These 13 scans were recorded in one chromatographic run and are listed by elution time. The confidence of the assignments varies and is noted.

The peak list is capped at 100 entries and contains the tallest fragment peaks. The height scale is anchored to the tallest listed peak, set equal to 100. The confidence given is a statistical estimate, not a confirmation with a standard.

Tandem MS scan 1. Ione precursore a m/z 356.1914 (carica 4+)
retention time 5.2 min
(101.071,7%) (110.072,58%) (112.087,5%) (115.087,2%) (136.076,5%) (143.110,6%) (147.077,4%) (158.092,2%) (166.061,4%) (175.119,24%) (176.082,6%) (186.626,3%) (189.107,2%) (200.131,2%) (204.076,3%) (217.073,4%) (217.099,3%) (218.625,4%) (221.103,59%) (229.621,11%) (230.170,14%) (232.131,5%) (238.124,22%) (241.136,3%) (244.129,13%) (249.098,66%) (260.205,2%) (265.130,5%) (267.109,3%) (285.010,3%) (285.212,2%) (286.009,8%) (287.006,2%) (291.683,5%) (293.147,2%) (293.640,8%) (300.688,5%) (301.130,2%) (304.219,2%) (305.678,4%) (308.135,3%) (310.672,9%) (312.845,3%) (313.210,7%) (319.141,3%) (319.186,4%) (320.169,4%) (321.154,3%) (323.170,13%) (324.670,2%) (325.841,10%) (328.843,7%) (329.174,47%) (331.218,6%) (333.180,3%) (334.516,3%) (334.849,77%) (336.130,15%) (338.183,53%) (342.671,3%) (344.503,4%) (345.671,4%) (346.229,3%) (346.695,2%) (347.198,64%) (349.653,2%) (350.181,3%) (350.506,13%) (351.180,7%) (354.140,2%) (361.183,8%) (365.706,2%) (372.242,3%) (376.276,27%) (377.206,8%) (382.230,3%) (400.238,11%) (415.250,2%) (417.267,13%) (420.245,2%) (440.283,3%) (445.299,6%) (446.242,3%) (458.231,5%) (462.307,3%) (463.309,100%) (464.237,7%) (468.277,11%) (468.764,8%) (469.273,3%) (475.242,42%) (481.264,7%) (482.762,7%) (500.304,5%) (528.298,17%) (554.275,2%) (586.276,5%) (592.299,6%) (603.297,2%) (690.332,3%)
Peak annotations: nothing assigned
Assignment: no peptide assigned

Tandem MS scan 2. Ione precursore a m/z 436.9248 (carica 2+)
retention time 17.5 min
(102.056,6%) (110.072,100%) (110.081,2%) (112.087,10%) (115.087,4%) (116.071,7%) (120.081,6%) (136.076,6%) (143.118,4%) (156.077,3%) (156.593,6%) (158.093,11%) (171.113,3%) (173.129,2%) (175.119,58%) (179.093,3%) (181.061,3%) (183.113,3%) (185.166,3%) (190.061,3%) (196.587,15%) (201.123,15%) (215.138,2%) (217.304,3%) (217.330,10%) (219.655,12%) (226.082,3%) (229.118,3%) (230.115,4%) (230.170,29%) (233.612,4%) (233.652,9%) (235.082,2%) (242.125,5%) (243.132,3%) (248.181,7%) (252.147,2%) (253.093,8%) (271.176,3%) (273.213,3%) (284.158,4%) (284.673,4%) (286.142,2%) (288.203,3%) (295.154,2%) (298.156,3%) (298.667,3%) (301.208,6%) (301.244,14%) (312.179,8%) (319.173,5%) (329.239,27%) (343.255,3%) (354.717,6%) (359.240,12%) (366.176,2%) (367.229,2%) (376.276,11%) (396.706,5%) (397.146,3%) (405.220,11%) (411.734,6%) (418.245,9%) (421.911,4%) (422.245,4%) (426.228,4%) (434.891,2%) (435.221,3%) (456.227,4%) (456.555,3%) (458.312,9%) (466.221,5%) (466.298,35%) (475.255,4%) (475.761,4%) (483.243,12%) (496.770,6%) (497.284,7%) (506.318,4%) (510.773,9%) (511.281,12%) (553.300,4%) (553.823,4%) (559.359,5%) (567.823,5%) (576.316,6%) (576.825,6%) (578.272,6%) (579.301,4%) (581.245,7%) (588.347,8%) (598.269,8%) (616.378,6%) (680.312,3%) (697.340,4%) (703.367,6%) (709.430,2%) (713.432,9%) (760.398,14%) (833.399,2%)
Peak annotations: nothing assigned
Assignment: no reliable match

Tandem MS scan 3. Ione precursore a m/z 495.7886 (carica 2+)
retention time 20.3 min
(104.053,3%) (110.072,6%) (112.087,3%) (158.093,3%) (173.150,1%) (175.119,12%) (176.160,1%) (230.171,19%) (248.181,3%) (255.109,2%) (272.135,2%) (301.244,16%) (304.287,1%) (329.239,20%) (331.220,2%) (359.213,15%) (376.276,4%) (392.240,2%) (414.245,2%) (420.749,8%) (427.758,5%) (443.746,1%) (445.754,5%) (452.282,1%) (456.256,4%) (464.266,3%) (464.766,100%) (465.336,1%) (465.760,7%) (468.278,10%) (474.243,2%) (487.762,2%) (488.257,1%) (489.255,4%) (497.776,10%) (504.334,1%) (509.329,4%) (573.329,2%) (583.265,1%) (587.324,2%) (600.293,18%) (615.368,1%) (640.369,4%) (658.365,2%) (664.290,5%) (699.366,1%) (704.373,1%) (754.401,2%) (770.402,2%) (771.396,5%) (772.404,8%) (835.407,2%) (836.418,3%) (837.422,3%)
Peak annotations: nothing assigned
Assignment: no reliable match

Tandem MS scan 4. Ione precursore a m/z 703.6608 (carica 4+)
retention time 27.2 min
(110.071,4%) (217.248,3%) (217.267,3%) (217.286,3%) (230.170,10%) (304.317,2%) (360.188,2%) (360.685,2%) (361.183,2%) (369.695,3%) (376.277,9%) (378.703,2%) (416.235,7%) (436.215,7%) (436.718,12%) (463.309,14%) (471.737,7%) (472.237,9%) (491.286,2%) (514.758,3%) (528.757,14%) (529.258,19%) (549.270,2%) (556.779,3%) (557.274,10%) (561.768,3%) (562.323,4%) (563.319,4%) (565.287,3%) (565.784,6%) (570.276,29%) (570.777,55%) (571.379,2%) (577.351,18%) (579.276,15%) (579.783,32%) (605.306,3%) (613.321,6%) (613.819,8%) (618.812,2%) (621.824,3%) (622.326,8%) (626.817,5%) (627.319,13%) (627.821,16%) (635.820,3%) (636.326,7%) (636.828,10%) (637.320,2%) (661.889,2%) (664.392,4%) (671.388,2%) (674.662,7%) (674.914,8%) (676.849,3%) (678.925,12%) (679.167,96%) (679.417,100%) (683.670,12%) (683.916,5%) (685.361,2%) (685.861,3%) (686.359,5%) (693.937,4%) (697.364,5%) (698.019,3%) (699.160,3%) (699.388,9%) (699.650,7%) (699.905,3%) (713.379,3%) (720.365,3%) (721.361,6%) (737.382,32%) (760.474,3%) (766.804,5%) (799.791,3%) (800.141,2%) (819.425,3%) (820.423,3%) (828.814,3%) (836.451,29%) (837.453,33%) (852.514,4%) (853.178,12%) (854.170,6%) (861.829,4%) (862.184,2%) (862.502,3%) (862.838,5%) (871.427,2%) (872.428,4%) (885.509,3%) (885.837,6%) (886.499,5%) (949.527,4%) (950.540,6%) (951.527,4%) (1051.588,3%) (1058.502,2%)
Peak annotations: nothing assigned
Assignment: none found
A peptide near this m/z would explain some peaks: (+229.16)-FNAHGDANTIVC(+57.02)NSK(+229.16) (3+, m/z 702.70): y1+ 376.277, y2+ 463.309, b3+ 562.323, y3+ 577.351, y4+ 737.382, y5+ 836.451, b6+ 871.427

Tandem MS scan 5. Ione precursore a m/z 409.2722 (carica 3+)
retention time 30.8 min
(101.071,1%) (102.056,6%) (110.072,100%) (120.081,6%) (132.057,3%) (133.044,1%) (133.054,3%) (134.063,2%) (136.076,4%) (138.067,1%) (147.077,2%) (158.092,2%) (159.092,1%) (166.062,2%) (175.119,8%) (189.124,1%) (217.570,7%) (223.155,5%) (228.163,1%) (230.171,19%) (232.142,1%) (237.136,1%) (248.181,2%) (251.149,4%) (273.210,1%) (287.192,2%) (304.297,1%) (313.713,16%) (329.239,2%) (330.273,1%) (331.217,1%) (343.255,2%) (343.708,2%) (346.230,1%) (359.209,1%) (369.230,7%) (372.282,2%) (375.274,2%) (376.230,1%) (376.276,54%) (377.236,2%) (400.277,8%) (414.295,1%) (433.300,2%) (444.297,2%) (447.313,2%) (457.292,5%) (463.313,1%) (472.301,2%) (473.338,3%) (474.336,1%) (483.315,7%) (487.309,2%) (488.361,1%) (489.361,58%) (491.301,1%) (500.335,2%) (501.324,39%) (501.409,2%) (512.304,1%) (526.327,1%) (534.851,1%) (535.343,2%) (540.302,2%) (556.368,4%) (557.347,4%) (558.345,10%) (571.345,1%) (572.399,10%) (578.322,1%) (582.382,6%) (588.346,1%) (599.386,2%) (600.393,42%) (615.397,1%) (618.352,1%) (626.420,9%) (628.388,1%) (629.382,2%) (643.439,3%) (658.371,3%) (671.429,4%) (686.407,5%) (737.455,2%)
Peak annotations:
H immonium	110.072
y2+	489.361
y1+	376.276
b4+	600.393
b3+	501.324
whole tag	230.171
y3++	313.713
a4+	572.399
y3+	626.420
b2+	400.277
b3-H2O+	483.315
b5++	369.230
b4-H2O+	582.382
HL-CO internal	223.155
HL internal	251.149
a2+	372.282
b1+	287.192
b5+	737.455
VH internal	237.136
Assignment: (+229.16)-GLTVHLK(+229.16) 0.80

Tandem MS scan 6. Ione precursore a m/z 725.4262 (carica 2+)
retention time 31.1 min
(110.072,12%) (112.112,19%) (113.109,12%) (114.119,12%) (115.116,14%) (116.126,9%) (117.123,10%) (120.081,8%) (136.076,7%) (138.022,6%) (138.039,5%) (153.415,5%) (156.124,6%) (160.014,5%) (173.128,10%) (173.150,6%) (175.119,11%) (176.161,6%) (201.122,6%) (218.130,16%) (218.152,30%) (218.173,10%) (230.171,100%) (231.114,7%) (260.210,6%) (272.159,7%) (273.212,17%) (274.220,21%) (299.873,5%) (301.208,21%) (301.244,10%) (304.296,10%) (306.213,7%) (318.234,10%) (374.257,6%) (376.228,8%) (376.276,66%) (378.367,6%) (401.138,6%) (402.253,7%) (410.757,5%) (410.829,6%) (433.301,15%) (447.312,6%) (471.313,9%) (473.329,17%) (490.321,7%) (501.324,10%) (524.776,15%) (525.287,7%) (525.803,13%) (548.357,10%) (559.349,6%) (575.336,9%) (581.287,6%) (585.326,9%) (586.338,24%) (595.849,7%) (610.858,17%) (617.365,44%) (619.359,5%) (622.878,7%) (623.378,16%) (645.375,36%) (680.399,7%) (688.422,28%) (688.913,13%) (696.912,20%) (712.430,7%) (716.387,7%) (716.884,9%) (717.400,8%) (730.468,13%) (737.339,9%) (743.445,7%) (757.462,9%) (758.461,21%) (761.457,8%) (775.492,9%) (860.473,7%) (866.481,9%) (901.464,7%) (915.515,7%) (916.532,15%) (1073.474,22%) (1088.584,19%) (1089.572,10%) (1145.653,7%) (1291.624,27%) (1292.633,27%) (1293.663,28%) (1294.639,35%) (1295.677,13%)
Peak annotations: nothing assigned
Assignment: unknown

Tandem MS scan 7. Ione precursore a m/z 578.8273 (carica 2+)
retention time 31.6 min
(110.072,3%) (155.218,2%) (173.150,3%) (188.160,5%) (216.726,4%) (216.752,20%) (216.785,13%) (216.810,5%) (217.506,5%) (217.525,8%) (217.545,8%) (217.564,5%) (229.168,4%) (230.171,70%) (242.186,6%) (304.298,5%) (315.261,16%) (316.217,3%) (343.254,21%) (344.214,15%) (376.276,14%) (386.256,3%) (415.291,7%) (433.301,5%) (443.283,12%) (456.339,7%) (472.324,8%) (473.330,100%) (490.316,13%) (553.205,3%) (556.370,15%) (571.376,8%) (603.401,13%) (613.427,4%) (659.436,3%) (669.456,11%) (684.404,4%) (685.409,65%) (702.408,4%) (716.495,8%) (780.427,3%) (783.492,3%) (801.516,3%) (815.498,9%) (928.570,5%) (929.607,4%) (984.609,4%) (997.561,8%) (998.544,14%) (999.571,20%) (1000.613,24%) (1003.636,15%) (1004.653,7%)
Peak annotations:
y2+	473.330
whole tag	230.171
y1+	376.276
y5+	815.498
y6+	928.570
Assignment: (+42.01)-ADIDNLPK(+229.16) 0.45

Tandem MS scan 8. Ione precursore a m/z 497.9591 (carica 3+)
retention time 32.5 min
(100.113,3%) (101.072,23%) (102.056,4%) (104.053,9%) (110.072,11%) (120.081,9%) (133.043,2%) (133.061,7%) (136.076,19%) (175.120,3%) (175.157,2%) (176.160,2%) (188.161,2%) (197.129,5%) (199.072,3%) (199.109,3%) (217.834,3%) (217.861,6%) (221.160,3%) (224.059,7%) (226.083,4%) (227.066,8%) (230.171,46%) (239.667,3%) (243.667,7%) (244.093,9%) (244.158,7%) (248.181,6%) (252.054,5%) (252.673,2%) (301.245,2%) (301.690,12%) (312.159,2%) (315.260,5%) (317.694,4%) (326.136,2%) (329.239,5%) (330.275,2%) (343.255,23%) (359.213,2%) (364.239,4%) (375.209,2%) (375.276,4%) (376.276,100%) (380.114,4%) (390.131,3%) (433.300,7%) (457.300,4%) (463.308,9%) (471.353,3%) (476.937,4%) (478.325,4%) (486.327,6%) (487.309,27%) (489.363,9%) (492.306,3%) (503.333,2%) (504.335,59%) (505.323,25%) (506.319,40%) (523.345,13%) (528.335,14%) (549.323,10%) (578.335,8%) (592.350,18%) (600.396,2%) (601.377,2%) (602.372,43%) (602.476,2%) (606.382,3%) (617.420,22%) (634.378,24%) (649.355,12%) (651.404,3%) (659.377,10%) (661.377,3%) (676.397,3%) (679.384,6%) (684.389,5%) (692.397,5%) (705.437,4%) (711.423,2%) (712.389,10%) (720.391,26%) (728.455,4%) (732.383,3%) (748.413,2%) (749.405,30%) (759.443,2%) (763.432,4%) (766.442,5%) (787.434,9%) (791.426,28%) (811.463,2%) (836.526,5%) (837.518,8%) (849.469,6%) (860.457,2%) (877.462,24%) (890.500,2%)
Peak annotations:
y1+	376.276
whole tag	230.171
y2-H2O+	487.309
y2+	505.323
Q immonium	101.072
y3+	592.350
b3+	528.335
b4+	659.377
M immonium	104.053
b5+	787.434
y2-H2O++	244.158
b1+	329.239
E immonium	102.056
b2+	457.300
y4+	705.437
a1+	301.245
a5+	759.443
Assignment: (+229.16)-VQAMQISEK(+229.16) 0.98
Precursor mass error: +1.5 ppm
Share of listed intensity explained: 31%
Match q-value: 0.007

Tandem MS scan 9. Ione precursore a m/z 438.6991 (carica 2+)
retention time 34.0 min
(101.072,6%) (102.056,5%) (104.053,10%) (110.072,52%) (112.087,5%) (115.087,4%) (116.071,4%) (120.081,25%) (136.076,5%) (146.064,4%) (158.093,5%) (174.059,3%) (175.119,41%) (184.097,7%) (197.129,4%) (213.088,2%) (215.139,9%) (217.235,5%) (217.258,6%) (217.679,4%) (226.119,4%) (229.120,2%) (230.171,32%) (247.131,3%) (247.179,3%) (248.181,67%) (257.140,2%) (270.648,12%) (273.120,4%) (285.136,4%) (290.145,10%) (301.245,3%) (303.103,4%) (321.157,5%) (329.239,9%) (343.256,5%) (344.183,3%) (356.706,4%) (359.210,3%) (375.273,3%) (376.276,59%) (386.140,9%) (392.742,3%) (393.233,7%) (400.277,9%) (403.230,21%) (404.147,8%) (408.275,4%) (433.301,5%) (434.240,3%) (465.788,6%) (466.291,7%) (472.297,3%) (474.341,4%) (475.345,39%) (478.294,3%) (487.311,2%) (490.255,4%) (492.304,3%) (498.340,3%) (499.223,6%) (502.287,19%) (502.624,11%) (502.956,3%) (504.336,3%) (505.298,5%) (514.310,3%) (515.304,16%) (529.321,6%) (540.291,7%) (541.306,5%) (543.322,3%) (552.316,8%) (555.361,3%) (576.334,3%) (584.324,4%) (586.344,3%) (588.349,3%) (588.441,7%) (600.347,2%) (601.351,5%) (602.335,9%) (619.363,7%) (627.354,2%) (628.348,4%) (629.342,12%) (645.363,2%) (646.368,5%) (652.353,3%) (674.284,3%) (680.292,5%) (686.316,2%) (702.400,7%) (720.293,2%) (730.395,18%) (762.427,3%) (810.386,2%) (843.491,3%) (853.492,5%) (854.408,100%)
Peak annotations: nothing assigned
Assignment: unknown

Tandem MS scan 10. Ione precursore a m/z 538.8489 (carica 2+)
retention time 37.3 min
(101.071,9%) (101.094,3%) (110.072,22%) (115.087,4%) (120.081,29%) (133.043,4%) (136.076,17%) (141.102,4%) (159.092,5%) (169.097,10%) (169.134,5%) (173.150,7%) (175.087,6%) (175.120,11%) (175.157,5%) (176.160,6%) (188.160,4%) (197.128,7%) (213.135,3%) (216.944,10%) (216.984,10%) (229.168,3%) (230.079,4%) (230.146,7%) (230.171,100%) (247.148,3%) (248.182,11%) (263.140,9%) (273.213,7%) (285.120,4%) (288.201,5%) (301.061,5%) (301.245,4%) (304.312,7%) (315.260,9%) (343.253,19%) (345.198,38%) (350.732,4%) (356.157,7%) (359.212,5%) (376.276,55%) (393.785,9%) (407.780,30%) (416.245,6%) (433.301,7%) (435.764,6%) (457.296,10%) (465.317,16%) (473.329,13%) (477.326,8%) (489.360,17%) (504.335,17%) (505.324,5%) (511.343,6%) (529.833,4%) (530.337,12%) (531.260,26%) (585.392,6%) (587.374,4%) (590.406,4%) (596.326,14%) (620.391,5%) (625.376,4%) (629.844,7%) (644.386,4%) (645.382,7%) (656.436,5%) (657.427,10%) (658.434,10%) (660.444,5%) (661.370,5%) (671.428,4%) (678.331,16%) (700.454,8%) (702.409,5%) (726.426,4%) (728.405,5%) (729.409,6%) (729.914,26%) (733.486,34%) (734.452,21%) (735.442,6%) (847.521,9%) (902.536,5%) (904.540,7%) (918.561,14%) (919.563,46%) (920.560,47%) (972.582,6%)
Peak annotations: nothing assigned
Assignment: not identified

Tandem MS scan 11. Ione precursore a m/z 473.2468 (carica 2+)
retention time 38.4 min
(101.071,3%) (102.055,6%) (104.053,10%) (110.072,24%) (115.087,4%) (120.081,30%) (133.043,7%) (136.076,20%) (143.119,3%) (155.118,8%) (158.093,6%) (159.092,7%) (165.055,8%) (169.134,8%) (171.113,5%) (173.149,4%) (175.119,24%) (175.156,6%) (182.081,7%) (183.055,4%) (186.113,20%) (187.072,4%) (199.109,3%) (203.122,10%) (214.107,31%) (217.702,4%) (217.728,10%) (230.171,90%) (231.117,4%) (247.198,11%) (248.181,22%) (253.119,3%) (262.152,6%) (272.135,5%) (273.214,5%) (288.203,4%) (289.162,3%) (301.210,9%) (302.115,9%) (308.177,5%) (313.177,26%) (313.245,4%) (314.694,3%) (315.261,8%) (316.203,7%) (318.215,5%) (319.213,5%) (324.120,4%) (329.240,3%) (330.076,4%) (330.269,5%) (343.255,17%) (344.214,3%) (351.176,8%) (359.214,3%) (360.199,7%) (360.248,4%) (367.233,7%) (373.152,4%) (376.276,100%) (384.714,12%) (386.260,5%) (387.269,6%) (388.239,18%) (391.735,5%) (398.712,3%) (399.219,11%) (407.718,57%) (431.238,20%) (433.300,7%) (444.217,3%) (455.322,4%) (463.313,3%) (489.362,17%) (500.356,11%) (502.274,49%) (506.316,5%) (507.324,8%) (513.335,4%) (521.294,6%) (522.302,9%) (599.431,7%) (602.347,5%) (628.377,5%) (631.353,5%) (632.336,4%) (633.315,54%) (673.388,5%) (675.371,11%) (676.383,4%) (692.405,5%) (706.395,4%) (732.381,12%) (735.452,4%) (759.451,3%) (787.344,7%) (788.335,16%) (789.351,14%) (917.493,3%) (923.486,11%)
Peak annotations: nothing assigned
Assignment: unassigned

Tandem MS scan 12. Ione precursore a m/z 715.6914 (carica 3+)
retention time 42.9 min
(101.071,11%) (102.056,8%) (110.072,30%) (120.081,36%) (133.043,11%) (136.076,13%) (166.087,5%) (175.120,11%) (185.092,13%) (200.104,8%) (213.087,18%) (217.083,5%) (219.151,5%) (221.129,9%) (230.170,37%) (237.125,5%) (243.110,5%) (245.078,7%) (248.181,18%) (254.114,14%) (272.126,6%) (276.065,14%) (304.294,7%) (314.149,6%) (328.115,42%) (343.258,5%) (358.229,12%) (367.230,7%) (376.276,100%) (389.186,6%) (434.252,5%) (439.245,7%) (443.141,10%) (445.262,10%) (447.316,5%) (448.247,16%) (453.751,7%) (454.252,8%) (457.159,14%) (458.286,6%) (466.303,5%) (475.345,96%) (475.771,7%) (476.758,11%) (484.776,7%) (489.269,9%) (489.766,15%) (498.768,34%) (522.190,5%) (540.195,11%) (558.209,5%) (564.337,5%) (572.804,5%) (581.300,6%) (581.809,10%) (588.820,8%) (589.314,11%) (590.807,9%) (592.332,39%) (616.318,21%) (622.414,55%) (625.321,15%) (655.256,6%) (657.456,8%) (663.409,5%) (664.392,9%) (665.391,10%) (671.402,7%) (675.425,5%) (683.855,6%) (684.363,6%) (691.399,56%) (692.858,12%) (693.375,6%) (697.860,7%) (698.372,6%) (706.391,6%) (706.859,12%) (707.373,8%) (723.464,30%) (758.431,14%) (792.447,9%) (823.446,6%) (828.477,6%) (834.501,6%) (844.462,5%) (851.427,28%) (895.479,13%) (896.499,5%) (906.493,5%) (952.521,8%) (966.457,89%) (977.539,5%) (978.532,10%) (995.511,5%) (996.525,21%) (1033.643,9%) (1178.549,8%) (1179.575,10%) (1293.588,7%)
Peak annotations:
y1+	376.276
y2+	475.345
b6+	966.457
b4+	691.399
y3+	622.414
DPD internal	328.115
b3+	592.332
whole tag	230.170
F immonium	120.081
y4+	723.464
b5+	851.427
DP internal	213.087
PDDE internal	457.159
C(+57.02)D internal	276.065
DP-CO internal	185.092
b1+	358.229
Q immonium	101.071
C(cam) immonium	133.043
b2+	445.262
DPDD internal	443.141
E immonium	102.056
DE internal	245.078
y8-H2O++	581.300
y5-H2O+	834.501
a4+	663.409
PDDET internal	558.209
DE-CO internal	217.083
a3+	564.337
Assignment: (+229.16)-QSFVC(+57.02)DPDDETFVK(+229.16) 0.99
Precursor mass error: +1.0 ppm
Share of listed intensity explained: 54%
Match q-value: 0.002

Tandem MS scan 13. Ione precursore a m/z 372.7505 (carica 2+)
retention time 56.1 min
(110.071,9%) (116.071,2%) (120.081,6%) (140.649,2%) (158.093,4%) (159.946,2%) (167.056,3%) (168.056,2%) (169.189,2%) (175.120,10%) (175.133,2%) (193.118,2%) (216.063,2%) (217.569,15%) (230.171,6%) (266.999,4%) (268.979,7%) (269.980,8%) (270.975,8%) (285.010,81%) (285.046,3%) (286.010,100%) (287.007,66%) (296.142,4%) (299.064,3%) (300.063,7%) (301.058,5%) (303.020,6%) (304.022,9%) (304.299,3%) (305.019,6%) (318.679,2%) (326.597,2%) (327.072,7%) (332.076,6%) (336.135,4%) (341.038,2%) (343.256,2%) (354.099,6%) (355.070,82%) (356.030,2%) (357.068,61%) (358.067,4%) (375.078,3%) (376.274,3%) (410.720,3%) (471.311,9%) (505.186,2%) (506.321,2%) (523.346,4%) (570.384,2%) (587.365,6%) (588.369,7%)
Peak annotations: nothing assigned
Assignment: no peptide assigned

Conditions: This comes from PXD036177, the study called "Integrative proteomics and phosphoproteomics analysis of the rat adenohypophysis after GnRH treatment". Derived from Rattus norvegicus. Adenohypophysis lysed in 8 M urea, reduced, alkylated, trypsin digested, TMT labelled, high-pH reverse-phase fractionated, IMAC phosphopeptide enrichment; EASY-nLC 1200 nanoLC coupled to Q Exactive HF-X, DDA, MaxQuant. Conditions of this sample: material: adenohypophysis; multiplexed conditions: negative control and GnRH (gonadorelin) treated. The proteins underwent trypsin digestion. Tandem mass spectra were obtained by HCD.